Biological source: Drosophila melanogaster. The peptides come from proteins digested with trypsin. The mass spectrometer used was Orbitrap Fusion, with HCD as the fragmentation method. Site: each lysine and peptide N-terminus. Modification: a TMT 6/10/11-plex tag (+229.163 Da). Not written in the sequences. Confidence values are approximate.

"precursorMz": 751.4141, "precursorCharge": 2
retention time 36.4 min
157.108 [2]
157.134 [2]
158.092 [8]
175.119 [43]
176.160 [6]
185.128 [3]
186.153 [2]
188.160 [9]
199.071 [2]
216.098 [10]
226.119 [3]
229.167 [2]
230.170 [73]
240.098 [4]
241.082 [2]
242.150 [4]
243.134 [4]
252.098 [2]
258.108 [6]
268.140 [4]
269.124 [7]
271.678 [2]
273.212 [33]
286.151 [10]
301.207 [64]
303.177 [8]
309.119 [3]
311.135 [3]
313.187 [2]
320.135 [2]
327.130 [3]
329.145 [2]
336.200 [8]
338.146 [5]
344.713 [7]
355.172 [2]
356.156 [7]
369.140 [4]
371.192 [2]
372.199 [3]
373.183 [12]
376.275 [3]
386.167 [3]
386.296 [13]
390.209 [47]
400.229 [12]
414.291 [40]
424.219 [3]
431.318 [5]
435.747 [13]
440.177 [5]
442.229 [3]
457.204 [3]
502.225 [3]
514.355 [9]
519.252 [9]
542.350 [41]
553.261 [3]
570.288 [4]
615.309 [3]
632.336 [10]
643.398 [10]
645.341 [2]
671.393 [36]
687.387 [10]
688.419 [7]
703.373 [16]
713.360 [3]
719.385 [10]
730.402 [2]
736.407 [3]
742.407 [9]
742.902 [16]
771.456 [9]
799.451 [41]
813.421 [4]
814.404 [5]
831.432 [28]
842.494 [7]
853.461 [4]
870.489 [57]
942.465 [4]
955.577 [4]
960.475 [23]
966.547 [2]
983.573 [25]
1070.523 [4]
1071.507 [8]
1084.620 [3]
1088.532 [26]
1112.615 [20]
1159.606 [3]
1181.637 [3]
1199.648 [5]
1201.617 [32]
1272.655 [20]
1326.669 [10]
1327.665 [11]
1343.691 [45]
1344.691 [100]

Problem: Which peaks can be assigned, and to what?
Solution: 157.11 y1-H2O, 157.13 int AL-CO, 158.09 y1-NH3, 175.12 y1, 185.13 int AL, 216.10 int SQ, 230.17 intact tag, 240.10 int QE-H2O, 242.15 int LQ, 243.13 int LE, 258.11 int QE, 273.21 a1, 286.15 y2-NH3, 301.21 b1, 303.18 y2, 311.14 int EQA-H2O, 313.19 int QAL, 329.15 int EQA, 371.19 int LQE, 372.20 y3-H2O, 373.18 y3-NH3, 386.17 int QEQ, 386.30 a2, 390.21 y3, 414.29 b2, 442.23 int EQAL, 457.20 int QEQA, 502.23 y4-NH3, 514.36 a3, 519.25 y4, 542.35 b3, 615.31 y5-NH3, 632.34 y5, 643.40 a4, 671.39 b4, 703.37 y6, 742.41 prec-H2O(2+), 742.90 prec-NH3(2+), 771.46 a5, 799.45 b5, 813.42 y7-H2O, 814.40 y7-NH3, 831.43 y7, 842.49 a6, 853.46 b6-NH3, 870.49 b6, 942.47 y8-H2O, 955.58 a7, 960.48 y8, 966.55 b7-NH3, 983.57 b7, 1070.52 y9-H2O, 1071.51 y9-NH3, 1084.62 a8, 1088.53 y9, 1112.62 b8, 1181.64 b9-H2O, 1199.65 b9, 1201.62 y10

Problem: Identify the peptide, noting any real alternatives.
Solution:
1) ALQEQALESQR - 99%

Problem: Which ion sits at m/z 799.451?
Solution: Ion: b5. m/z: 799.451. Corresponds to the first 5 residues (ALQEQ), charge 1+.

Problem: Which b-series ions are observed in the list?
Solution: b1, b2, b3, b4, b5, b6, b7, b8 and b9.

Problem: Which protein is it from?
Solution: Gag protein (gag, Q967T6), residues 57 to 67.